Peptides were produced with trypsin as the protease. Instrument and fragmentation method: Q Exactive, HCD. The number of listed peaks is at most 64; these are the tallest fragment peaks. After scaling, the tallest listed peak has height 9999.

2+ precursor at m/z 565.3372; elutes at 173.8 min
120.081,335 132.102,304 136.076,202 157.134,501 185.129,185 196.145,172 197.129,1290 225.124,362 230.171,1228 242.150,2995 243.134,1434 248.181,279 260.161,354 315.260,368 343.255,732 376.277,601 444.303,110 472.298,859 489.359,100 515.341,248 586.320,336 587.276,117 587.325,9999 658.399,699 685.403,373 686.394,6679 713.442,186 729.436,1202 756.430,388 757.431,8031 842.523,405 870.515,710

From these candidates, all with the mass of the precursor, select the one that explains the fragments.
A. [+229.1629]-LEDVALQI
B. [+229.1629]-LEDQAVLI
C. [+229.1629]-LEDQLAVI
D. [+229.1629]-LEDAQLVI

A, which is [+229.1629]-LEDVALQI.

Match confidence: 0.99
Fragment annotation: 132.102 [y1]; 260.161 [y2]; 343.255 [b1]; 472.298 [b2]; 587.325 [b3]; 686.394 [b4]; 757.431 [b5]; 870.515 [b6]; 242.150 [y2-H2O]; 243.134 [y2-NH3]; 315.260 [a1]; 444.303 [a2]; 658.399 [a4]; 729.436 [a5]; 842.523 [a6]; 157.134 [int(AL-CO)]; 185.129 [int(AL)]; 230.171 [intact tag]